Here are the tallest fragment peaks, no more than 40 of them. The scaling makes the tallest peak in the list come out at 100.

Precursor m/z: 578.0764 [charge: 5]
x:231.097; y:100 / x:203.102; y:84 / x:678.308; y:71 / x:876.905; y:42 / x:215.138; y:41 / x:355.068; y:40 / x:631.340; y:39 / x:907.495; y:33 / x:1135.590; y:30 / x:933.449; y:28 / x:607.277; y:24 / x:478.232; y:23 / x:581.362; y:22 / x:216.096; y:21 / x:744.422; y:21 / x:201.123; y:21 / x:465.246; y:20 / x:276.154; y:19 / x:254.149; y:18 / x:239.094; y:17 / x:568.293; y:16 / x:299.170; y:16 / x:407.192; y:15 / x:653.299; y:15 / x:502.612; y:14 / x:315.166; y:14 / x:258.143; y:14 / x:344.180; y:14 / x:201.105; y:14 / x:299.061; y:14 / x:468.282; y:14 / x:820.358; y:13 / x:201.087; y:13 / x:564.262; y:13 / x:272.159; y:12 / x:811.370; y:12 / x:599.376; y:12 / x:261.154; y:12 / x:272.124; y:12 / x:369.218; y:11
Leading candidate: TEISQVGTISANNDKTIGDLIAEAMEK + a calcium ion in place of two protons (+37.947 Da) (site open)
Conf.: 40%
Other candidates: none found
Neutral mass: 2885.346 Da
Annotation:
m/z 231.097: b2
m/z 203.102: a2
m/z 678.308: y6
m/z 607.277: y5
m/z 478.232: y4
m/z 276.154: y2
m/z 254.149: internal-GTI-18
m/z 407.192: y3
m/z 653.299: y18(3+)
m/z 315.166: internal-SQV
m/z 258.143: y2-18
m/z 344.180: b3
m/z 272.159: internal-GTI
m/z 272.124: internal-AEA

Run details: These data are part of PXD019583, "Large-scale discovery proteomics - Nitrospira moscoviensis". The sample under study is from Nitrospira moscoviensis. Recorded for this sample: run type: fraction series; strain: M-1; genome: NZ_CP011801.1; material: cells; medium: NOB mineral salts medium with nitrite; setting: membrane bioreactor, steady state; extract: soluble protein fraction, high pH reversed-phase fractionated; fraction: high pH fraction 6. Digestion protease: trypsin. Tandem mass spectra were obtained on Q Exactive.